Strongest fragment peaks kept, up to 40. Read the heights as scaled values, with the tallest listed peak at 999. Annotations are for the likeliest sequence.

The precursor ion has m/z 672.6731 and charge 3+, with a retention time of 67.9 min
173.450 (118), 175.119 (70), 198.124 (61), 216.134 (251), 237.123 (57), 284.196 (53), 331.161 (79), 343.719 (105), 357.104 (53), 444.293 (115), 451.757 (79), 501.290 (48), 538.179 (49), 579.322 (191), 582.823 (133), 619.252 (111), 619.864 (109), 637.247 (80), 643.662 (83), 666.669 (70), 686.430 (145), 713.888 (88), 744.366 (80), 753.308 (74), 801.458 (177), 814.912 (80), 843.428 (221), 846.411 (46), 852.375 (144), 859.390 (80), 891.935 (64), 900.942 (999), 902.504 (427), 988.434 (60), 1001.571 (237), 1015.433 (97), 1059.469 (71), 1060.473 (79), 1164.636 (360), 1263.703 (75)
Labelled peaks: {"y1": 175.12, "y4": 444.29, "y6": 686.43, "y6++": 343.72, "y7": 801.46, "y8": 902.50, "y8++": 451.76, "y9": 1001.57, "y9++": 501.29, "y10": 1164.64, "y10++": 582.82, "y11": 1263.70, "y12++": 713.89, "y14++": 814.91, "y15++": 843.43, "y16++": 900.94, "y17+++": 643.66, "b2": 216.13, "b3": 331.16, "b7": 753.31, "b8": 852.38, "b9": 1015.43, "y16-H2O++": 891.94, "b2-H2O": 198.12, "precursor-H2O+++": 666.67}
Putative IDs:
  SKDGSDYVYVTDNKGVIR, 0.99
Mods: none; Formula: C87H138N24O31; Theoretical neutral mass: 2014.9960 Da; Explained intensity: 78%; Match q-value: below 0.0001; Protein's organism: Enterocloster citroniae; Observed mass: 2014.997 Da; Order not shown by the fragments: S5-D6, N13-K14, G15-I17

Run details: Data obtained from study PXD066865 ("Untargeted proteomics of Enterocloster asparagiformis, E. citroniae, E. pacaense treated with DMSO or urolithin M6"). Recorded for this sample: material: cell lysate; treatment: vehicle (DMSO); time: 4 h. Peptides were produced with trypsin as the protease. Spectra from Orbitrap Fusion.